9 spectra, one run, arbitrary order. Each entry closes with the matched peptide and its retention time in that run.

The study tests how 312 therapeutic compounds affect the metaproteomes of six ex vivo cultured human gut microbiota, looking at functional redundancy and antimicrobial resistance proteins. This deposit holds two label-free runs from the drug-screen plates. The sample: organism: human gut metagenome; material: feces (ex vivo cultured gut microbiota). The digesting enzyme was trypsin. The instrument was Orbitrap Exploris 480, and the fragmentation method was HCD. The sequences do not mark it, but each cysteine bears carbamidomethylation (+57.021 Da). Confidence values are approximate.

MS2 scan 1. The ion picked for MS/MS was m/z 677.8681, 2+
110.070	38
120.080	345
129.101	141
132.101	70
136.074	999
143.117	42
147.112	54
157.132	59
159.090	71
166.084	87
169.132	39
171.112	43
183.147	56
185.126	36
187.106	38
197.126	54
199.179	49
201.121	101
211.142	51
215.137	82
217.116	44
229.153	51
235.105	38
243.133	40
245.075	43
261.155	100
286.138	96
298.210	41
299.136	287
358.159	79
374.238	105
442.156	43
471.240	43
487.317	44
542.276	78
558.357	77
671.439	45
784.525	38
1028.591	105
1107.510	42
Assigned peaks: 129.101: y1-H2O; 136.074: Y immonium; 147.112: y1; 157.132: internal LA-CO; 185.126: internal LA; 215.137: internal EL-CO; 243.133: internal EL; 245.075: internal DE; 261.155: y2; 298.210: internal LLA; 299.136: a2; 358.159: internal DEL; 374.238: y3; 442.156: b3; 471.240: internal DELL; 487.317: y4; 558.357: y5; 671.439: y6; 784.525: y7; 1028.591: y9
Match: YYDELLAILNK - 0.99
Elution time: 54.2 minutes

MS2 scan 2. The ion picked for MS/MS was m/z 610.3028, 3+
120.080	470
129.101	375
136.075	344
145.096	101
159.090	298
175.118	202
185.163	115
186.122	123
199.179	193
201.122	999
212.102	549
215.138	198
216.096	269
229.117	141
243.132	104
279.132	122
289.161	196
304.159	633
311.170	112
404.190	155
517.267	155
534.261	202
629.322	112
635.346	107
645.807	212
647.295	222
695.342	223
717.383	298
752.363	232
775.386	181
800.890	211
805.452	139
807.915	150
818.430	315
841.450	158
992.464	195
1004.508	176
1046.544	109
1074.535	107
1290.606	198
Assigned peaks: 175.118: y1; 201.122: a2; 229.117: b2; 304.159: y2; 311.170: internal PNV; 534.261: y14^3; 645.807: y11^2; 647.295: y5; 695.342: y12^2; 752.363: y13^2; 775.386: y6; 800.890: y14^2; 1074.535: y9; 1290.606: y11
Match: DIPNVSEDALKDLDER - 0.99
Elution time: 40.3 minutes

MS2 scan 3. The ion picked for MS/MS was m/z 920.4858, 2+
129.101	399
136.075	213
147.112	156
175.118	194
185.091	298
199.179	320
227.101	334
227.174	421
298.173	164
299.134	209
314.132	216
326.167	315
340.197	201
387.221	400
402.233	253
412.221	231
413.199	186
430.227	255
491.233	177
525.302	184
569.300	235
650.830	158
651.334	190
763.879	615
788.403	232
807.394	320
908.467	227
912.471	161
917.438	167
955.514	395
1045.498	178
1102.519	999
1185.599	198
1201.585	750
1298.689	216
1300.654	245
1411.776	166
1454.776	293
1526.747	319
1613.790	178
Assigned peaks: 136.075: Y immonium; 175.118: y1; 185.091: internal SP; 199.179: a2; 227.101: internal PE; 227.174: b2; 298.173: internal LSP; 314.132: internal SPE; 326.167: internal PEV; 413.199: internal SPEV; 650.830: y11^2; 651.334: y5; 763.879: y13^2; 788.403: y6; 807.394: y14^2; 917.438: y7; 1045.498: y8; 1102.519: y9; 1201.585: y10; 1300.654: y11; 1526.747: y13; 1613.790: y14
Match: ILSPEVVGQEHYEIAR - 0.99
Elution time: 32.5 minutes

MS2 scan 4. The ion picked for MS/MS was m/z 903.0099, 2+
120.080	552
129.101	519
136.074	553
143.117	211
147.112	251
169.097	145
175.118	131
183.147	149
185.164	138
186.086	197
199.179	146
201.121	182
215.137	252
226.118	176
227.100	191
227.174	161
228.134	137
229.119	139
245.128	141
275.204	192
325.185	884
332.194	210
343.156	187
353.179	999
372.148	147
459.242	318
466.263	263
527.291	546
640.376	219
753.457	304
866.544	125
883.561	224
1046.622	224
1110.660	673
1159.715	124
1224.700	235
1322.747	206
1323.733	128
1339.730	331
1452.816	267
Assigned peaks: 120.080: F immonium; 129.101: y1-H2O; 147.112: y1; 199.179: internal IL-CO; 201.121: internal LD-CO; 226.118: a3; 227.174: internal IL; 229.119: internal LD; 245.128: internal PF; 275.204: y2; 325.185: a4; 343.156: internal LDN; 353.179: b4; 466.263: b5; 527.291: y4; 640.376: y5; 753.457: y6; 866.544: y7; 1110.660: y9; 1224.700: y10; 1339.730: y11; 1452.816: y12
Match: [Gln->pyro-Glu]-QAAVLDNPFILLHDKK - 0.90
Elution time: 49.8 minutes

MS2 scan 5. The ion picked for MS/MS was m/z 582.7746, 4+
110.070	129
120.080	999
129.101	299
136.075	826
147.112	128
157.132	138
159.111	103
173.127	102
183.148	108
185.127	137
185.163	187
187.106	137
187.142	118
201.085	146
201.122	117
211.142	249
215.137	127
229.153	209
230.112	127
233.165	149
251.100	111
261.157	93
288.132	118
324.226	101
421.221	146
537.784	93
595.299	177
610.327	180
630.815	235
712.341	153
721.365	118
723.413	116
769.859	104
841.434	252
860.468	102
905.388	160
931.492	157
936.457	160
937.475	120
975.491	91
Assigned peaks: 110.070: H immonium; 120.080: F immonium; 129.101: y1-H2O; 136.075: Y immonium; 147.112: y1; 157.132: a2; 185.127: b2; 201.085: internal AE; 251.100: internal SY; 537.784: y9^2; 595.299: y10^2; 610.327: y5; 630.815: y11^2; 712.341: y12^2; 723.413: y6; 769.859: y13^2; 860.468: y7; 905.388: b8; 975.491: y8
Match: IAEAEEFDYADVDHLGSYRK - 0.99
Elution time: 36.0 minutes

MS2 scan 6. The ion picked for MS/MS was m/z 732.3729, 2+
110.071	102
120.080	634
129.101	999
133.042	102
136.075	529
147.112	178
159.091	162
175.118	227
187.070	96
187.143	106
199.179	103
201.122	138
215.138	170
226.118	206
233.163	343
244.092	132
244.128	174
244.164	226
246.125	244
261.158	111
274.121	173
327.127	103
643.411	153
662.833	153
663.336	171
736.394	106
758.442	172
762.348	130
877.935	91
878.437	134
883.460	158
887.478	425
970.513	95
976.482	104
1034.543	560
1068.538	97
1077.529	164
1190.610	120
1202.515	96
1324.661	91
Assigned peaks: 120.080: F immonium; 175.118: y1; 187.070: b2; 643.411: y5; 758.442: y6; 887.478: y7; 1034.543: y8
Match: ADDKFEDLILER - 0.99
Elution time: 39.6 minutes

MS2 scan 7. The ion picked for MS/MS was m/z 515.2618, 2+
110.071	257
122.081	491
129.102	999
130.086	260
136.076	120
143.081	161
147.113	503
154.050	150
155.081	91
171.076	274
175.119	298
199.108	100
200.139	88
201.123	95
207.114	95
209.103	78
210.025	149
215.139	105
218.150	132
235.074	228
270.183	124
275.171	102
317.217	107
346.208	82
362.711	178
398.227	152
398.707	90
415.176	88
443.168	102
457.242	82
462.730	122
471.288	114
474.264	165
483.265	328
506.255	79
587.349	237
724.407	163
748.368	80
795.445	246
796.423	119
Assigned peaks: 110.071: H immonium; 129.102: y1-H2O; 130.086: y1-NH3; 147.113: y1; 171.076: b2-CH4SO; 200.139: y2-H2O; 201.123: y2-NH3; 209.103: internal AH; 218.150: y2; 235.074: b2; 275.171: y3; 346.208: y4; 362.711: y7^2; 398.227: y8^2; 415.176: a4; 443.168: b4; 457.242: y5-NH3; 474.264: y5; 483.265: p-CH4SO^2; 506.255: p-H2O^2; 587.349: y6; 724.407: y7; 748.368: b8-CH4SO; 795.445: y8
Match: SM[Oxidation]AHIQAGAK - 0.99
Elution time: 5.4 minutes

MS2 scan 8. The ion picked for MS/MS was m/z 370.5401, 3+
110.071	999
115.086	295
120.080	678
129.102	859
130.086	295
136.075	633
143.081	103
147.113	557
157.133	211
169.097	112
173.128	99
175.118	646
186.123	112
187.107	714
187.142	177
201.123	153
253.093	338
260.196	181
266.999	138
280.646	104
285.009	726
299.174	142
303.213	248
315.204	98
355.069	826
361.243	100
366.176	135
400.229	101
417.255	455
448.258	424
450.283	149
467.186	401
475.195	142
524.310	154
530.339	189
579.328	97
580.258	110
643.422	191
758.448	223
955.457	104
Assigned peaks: 110.071: H immonium; 175.118: y1; 187.107: a2; 299.174: y7^3; 303.213: y2; 366.176: internal HDI; 400.229: y3-NH3; 417.255: y3; 448.258: y7^2; 467.186: b4; 530.339: y4; 643.422: y5; 758.448: y6
Match: DVHDILNKR - 0.99
Elution time: 19.5 minutes

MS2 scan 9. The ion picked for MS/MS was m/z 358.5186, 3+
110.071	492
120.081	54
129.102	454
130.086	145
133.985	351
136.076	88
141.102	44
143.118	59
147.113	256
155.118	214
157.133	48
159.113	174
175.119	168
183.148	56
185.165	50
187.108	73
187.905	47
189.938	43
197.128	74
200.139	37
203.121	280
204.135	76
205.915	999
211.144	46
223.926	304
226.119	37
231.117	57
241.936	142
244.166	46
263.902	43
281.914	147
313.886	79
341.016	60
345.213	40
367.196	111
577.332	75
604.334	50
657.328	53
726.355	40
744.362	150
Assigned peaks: 110.071: H immonium; 129.102: y1-H2O; 130.086: y1-NH3; 147.113: y1; 187.108: y2-NH3; 203.121: a2; 204.135: y2; 231.117: b2; 657.328: y7; 726.355: y8-H2O; 744.362: y8
Match: VMVSGTGHTGK - 0.99
Elution time: 7.2 minutes